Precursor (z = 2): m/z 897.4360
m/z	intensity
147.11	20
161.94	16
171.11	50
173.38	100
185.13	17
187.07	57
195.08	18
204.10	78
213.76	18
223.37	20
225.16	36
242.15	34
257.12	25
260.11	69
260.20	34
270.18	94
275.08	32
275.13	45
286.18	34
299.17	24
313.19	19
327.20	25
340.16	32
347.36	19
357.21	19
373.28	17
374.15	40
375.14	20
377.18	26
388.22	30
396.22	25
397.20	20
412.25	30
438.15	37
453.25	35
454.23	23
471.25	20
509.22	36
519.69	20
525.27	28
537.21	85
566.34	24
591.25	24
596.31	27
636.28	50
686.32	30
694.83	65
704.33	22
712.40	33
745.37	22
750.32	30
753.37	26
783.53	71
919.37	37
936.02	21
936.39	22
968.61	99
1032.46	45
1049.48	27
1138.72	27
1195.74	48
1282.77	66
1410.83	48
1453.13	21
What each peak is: 204.10: y2 +AN, 275.13: y3 +A, 388.22: y4 +I, 745.37: y7 +QQT, 260.11: b2 +VC[+57.0215], 374.15: b3 +N, 537.21: b4 +Y, 636.28: b5 +V, 750.32: b6 +N, 936.39: b7 +W, 1049.48: b8 +I, 187.07: y2-NH3, 257.12: y3-H2O, 471.25: y5-H2O, 919.37: b7-NH3, 1032.46: b8-NH3, 509.22: a4, 286.18: int(TIA), 357.21: int(TIAA), 377.18: int(NYV), 438.15: int(C[+57.0215]NY)
Leading candidate: VC[+57.0215]NYVNWIQQTIAAN, secure
Modifications: carbamidomethylation on C2 | Error: +0.4 ppm | Taxon: Sus scrofa | Order not shown by the fragments: V1-C2, Q9-T11, A14-N15
Further peaks fit a co-eluting peptide: VAVLGASGGIGQPLSLLLK, charge 2, m/z 897.05; its peaks: 147.11: y1, 171.11: b2, 260.20: y2, 270.18: b3, 373.28: y3, 712.40: b9, 783.53: y7, 968.61: y9, 1138.72: y11, 1195.74: y12, 1282.77: y13, 1410.83: y15

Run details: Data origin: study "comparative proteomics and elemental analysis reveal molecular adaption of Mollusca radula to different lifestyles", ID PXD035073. The sample comes from Acyrthosiphon pisum. Proteomics of mollusc radulae compared a mineralized (chiton) and a nonmineralized (octopus) radula to identify proteins linked to iron mineralization and lifestyle adaptation. This deposit holds a chiton radula run. Recorded for this sample: material: radula. Digestion: trypsin. MS instrument: LTQ Orbitrap Velos | fragmentation: HCD.